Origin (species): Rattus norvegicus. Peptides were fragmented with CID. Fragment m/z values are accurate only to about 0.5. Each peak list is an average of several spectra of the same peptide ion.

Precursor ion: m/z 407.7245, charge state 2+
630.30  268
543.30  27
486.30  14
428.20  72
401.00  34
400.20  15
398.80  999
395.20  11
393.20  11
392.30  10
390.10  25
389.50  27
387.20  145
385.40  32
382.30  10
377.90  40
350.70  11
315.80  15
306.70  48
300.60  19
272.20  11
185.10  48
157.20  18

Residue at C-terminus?
It is arginine (R).

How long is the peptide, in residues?
The peptide is 8 residues long.

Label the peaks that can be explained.
387.20 is y3 +PDR, 543.30 is y5 +GV, 630.30 is y6 +S, 185.10 is b2 +LA, 428.20 is b5 +SGV, 306.70 is y6-18^2+, 398.80 is p-18^2+

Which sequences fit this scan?
LASGVPDR - very high

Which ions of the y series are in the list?
y3, y5 and y6.

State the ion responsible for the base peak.
What appears at m/z 398.80 is p-18^2+, namely the whole peptide after loss of water.

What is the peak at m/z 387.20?
At m/z 387.20 the ion is y3, which denotes the last 3 residues (PDR), charge 1+.

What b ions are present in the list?
b2 and b5.